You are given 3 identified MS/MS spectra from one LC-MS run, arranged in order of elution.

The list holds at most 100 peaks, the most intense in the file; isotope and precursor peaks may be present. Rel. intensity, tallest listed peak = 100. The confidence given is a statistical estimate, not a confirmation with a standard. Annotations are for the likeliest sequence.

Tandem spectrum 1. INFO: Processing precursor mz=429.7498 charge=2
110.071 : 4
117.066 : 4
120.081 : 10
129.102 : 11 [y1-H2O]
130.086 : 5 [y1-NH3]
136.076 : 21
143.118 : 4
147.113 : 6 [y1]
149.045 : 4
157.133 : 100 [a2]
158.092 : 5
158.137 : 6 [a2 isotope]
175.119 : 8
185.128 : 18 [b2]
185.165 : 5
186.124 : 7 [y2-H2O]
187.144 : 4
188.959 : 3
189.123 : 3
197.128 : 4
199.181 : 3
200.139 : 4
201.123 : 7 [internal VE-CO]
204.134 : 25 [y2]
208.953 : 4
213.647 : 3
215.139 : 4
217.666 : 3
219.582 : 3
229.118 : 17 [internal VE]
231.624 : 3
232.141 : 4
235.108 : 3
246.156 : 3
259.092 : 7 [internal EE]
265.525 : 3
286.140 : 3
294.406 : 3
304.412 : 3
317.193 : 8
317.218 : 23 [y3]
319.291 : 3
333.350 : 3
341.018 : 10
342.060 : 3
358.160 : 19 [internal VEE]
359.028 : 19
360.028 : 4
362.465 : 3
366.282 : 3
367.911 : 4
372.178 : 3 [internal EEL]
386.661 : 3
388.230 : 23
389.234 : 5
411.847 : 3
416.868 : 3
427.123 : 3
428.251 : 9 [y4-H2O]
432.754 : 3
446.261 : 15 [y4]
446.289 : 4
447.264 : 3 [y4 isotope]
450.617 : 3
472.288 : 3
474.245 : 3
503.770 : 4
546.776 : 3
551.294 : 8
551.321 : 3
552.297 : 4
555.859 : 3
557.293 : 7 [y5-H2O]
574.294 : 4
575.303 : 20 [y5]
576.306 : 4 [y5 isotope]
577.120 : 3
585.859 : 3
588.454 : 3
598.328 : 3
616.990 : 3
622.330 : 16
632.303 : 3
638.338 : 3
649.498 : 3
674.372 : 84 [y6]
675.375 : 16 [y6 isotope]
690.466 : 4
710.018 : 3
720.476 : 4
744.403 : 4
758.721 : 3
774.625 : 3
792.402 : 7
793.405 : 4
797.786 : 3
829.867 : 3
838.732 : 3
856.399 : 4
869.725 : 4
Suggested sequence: AIVEELGK [confident, 99%]
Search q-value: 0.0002
Protein: Ketoreductase domain-containing protein (CHLRE_16g682100v5, A8IS20)
Observed mass: 857.485 Da

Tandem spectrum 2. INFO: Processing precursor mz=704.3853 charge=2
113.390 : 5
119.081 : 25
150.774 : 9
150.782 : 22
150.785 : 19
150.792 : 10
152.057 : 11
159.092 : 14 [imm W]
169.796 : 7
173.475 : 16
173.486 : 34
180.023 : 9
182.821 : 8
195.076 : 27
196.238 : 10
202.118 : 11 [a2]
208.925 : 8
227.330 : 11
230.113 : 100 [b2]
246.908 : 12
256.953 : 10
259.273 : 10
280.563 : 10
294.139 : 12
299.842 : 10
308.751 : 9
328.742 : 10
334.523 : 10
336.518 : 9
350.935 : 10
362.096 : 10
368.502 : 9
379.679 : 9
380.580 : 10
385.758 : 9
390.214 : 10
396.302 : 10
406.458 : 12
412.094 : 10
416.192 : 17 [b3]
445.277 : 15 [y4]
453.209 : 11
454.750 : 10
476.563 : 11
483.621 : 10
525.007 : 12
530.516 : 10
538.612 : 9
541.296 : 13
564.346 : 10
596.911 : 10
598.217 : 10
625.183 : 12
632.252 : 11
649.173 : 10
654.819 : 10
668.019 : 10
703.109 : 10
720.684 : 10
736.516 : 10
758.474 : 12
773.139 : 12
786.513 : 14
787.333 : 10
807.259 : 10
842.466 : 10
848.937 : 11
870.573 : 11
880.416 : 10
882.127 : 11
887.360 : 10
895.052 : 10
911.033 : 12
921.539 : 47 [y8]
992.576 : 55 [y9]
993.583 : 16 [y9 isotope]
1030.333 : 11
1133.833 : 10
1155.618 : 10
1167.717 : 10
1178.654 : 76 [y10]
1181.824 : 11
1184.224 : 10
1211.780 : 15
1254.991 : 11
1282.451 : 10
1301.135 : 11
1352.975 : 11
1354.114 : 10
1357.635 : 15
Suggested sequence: TQWASYIINALK [probable, 90%]
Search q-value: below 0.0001
Observed mass: 1406.756 Da

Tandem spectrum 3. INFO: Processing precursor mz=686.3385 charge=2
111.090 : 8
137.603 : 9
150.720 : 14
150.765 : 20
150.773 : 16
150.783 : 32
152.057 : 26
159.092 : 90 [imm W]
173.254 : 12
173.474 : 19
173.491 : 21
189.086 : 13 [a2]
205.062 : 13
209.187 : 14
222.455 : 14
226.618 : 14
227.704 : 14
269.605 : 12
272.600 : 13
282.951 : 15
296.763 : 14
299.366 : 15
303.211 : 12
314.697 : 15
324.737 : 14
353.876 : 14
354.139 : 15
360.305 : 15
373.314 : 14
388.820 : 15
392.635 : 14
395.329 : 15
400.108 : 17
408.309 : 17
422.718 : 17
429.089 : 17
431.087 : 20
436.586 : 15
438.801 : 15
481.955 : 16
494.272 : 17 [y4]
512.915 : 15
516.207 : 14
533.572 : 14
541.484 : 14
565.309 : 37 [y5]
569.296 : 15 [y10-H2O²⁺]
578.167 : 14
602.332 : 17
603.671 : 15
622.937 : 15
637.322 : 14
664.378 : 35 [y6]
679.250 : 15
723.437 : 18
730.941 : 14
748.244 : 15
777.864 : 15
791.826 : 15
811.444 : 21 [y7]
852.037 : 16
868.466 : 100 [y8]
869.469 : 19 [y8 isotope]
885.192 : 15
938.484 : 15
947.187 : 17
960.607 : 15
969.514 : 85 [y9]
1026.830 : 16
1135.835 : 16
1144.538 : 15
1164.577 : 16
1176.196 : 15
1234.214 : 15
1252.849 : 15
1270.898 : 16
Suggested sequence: DTWTGFVAAFTR [confident, 99%]
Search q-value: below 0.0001
Protein: Methylthioribose-1-phosphate isomerase (CHLRE_16g673550v5, A0A2K3CVJ1)
Observed mass: 1370.662 Da

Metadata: Organism of origin: Chlamydomonas reinhardtii. The sample: material: soluble secretome of mating gametes; extract: SDS-PAGE gel slice, tryptic digest. Digestion of the proteins employed trypsin. The instrument in this experiment was Orbitrap Fusion.